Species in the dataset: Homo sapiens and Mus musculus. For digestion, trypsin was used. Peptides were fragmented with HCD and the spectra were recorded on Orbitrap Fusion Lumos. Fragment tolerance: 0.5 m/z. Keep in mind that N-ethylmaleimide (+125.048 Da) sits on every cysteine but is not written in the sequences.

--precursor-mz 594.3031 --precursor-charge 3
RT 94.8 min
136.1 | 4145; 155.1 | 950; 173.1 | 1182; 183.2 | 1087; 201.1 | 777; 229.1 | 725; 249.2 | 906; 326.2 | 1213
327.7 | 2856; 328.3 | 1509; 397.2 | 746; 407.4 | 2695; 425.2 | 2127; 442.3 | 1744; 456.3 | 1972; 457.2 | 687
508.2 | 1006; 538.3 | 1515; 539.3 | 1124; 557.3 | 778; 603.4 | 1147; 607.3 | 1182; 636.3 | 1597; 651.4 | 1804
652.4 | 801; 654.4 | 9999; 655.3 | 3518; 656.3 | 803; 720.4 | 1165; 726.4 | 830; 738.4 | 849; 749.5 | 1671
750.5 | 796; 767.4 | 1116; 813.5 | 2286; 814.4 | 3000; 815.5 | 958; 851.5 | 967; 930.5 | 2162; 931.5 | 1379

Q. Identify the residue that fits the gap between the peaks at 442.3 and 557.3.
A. The residue matching the gap of 115.0 is aspartate (D), residue mass 115.0.

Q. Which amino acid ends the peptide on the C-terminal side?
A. K = lysine.

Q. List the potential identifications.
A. EAPCVLIYIPDGHTK
P(correct): 0.99

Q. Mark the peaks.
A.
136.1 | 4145 immonium Y; 155.1 | 950 n/a; 173.1 | 1182 a2; 183.2 | 1087 b2-H2O; 201.1 | 777 b2; 229.1 | 725 n/a; 249.2 | 906 n/a; 326.2 | 1213 n/a
327.7 | 2856 n/a; 328.3 | 1509 n/a; 397.2 | 746 n/a; 407.4 | 2695 n/a; 425.2 | 2127 y4-NH3; 442.3 | 1744 y4; 456.3 | 1972 n/a; 457.2 | 687 n/a
508.2 | 1006 b4-H2O or b8^2+; 538.3 | 1515 n/a; 539.3 | 1124 n/a; 557.3 | 778 y5; 603.4 | 1147 n/a; 607.3 | 1182 b5-H2O; 636.3 | 1597 y6-H2O; 651.4 | 1804 n/a
652.4 | 801 n/a; 654.4 | 9999 y6; 655.3 | 3518 y6 M+1; 656.3 | 803 n/a; 720.4 | 1165 b6-H2O; 726.4 | 830 n/a; 738.4 | 849 b6; 749.5 | 1671 n/a
750.5 | 796 n/a; 767.4 | 1116 y7 or b13^2+; 813.5 | 2286 n/a; 814.4 | 3000 n/a; 815.5 | 958 n/a; 851.5 | 967 b7; 930.5 | 2162 y8; 931.5 | 1379 y8 M+1

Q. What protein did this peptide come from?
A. Bifunctional glutamate/proline--tRNA ligase (EPRS1, P07814, Homo sapiens), residues 694 to 708.

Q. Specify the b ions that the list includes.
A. b2, b6 and b7.